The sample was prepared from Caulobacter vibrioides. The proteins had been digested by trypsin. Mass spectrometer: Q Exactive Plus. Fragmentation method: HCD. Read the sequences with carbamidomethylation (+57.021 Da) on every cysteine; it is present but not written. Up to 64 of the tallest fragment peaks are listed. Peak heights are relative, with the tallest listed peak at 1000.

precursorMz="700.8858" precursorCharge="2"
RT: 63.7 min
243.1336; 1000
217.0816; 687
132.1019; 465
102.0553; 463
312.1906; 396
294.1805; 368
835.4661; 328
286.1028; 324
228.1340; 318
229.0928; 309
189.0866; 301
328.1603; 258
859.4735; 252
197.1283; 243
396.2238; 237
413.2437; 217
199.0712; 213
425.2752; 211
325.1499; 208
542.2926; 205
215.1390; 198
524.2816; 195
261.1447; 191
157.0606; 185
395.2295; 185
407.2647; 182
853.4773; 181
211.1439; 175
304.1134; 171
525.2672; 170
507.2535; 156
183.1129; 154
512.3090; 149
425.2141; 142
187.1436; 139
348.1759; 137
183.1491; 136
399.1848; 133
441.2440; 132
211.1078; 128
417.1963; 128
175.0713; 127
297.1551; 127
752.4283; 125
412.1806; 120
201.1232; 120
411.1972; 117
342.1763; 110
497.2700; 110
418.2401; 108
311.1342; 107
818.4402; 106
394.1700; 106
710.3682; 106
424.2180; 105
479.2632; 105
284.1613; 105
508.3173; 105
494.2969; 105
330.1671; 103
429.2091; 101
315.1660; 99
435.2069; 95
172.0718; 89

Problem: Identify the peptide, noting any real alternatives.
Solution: LNGGVTPLTLSSEL, secure, 99%

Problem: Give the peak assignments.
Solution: 132.1019 (y1); 261.1447 (y2); 348.1759 (y3); 435.2069 (y4); 859.4735 (y8); 228.1340 (b2); 342.1763 (b4); 441.2440 (b5); 542.2926 (b6); 752.4283 (b8); 853.4773 (b9); 243.1336 (y2-H2O); 330.1671 (y3-H2O); 417.1963 (y4-H2O); 211.1078 (b2-NH3); 325.1499 (b4-NH3); 424.2180 (b5-NH3); 524.2816 (b6-H2O); 525.2672 (b6-NH3); 835.4661 (b9-H2O); 229.0928 (int(NGG)); 286.1028 (int(SSE-H2O)); 294.1805 (int(TPL-H2O)); 304.1134 (int(SSE)); 312.1906 (int(TPL)); 315.1660 (int(GGVT)); 328.1603 (int(NGGV)); 425.2752 (int(PLTL)); 512.3090 (int(PLTLS)); 102.0553 (Imm-E)

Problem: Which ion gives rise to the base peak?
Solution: The signal at m/z 243.1336 is annotated y2-H2O: the last 2 residues (EL), charge 1+ after loss of water.

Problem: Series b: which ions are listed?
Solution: b2, b4, b5, b6, b8 and b9.

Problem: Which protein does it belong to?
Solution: Soluble lytic murein transglycosylase SdpA (sdpA, A0A0H3C7P1), residues 665 to 678.

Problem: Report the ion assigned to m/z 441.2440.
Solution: Identity of m/z 441.2440: b5 - the first 5 residues (LNGGV), charge 1+.